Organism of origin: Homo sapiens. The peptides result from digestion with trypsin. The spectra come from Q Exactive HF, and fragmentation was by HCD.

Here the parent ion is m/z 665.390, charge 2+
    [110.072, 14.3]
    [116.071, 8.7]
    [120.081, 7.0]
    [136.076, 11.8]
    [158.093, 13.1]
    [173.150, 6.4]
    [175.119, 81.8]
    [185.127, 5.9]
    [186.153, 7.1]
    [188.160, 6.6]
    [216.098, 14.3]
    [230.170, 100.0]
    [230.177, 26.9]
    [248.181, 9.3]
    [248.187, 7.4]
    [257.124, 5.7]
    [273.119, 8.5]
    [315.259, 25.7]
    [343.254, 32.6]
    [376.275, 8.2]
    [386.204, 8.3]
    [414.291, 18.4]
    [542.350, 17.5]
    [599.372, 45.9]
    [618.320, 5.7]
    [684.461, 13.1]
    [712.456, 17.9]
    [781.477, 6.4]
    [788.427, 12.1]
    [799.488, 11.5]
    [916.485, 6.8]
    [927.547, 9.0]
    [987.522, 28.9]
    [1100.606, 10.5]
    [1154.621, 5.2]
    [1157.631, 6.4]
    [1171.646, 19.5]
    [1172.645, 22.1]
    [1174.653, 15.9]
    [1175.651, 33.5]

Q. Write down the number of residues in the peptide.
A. It contains 10 residues.

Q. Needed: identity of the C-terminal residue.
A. Arginine, written R.

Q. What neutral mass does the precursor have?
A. Neutral mass: 1328.765 Da; formula: (m/z − 1.00728) × 2.

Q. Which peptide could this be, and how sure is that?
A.
  (+229.16)-LAQGISQLDR	secure

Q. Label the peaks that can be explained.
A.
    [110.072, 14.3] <?>
    [116.071, 8.7] <?>
    [120.081, 7.0] <?>
    [136.076, 11.8] <?>
    [158.093, 13.1] <y1-NH3>
    [173.150, 6.4] <?>
    [175.119, 81.8] <y1>
    [185.127, 5.9] <?>
    [186.153, 7.1] <?>
    [188.160, 6.6] <?>
    [216.098, 14.3] <int SQ>
    [230.170, 100.0] <whole tag>
    [230.177, 26.9] <?>
    [248.181, 9.3] <?>
    [248.187, 7.4] <?>
    [257.124, 5.7] <int AQG>
    [273.119, 8.5] <y2-NH3>
    [315.259, 25.7] <a1>
    [343.254, 32.6] <b1>
    [376.275, 8.2] <?>
    [386.204, 8.3] <y3-NH3>
    [414.291, 18.4] <b2>
    [542.350, 17.5] <b3>
    [599.372, 45.9] <b4>
    [618.320, 5.7] <y5>
    [684.461, 13.1] <a5>
    [712.456, 17.9] <b5>
    [781.477, 6.4] <b6-H2O>
    [788.427, 12.1] <y7>
    [799.488, 11.5] <b6>
    [916.485, 6.8] <y8>
    [927.547, 9.0] <b7>
    [987.522, 28.9] <y9>
    [1100.606, 10.5] <?>
    [1154.621, 5.2] <?>
    [1157.631, 6.4] <?>
    [1171.646, 19.5] <?>
    [1172.645, 22.1] <?>
    [1174.653, 15.9] <?>
    [1175.651, 33.5] <?>

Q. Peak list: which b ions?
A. b1, b2, b3, b4, b5, b6 and b7.

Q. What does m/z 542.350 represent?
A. That peak, m/z 542.350, is b3: the first 3 residues (LAQ), charge 1+.

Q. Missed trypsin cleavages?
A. No site was missed.